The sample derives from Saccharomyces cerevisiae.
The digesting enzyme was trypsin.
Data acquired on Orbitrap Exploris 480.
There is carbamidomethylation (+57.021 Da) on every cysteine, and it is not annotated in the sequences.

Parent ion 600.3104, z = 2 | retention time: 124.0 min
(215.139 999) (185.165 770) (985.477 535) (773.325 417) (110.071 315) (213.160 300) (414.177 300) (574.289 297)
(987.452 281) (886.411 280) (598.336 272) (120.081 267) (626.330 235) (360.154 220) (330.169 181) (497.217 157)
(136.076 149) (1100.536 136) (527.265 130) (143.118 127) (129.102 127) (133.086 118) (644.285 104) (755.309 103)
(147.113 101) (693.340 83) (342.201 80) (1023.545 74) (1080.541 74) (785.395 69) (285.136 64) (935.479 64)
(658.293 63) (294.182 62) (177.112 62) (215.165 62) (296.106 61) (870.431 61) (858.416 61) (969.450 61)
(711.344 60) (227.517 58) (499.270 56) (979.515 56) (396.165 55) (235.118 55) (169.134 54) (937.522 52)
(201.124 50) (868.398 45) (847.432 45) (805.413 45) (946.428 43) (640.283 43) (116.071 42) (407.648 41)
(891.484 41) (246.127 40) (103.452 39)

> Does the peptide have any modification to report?
No modification to report.

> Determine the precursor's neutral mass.
1198.606 Da, obtained as 2 × (m/z − 1.00728).

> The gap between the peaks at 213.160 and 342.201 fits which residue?
The spacing comes out at 129.041. That corresponds to glutamate (E), residue mass 129.043.

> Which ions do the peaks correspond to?
215.139 = y(2) | 330.169 = y(3) | 574.289 = y(5) | 711.344 = y(6) | 858.416 = y(7) | 987.452 = y(8) | 1100.536 = y(9) | 213.160 = b(2) | 342.201 = b(3) | 626.330 = b(5) | 985.477 = b(8) | 693.340 = y(6)-H2O | 969.450 = y(8)-H2O | 185.165 = a(2) | 598.336 = a(5) | 235.118 = internal-HP | 285.136 = internal-FH | 360.154 = internal-PFD | 396.165 = internal-EFH-H2O | 414.177 = internal-EFH | 497.217 = internal-HPFD | 110.071 = imm H | 120.081 = imm F

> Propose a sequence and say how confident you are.
VLEFHPFDPV
Probability correct: 99%

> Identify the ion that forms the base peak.
The signal at m/z 215.139 is annotated y(2): the last 2 residues (PV), charge 1+.

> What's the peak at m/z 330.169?
The peak at m/z 330.169 comes from y(3), that is, the last 3 residues (DPV), charge 1+.

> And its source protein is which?
Plasma membrane ATPase 1 (PMA1, P05030), residues 445 to 454 (other genes whose proteins hold it: 1).

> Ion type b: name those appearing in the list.
b2, b3, b5 and b8.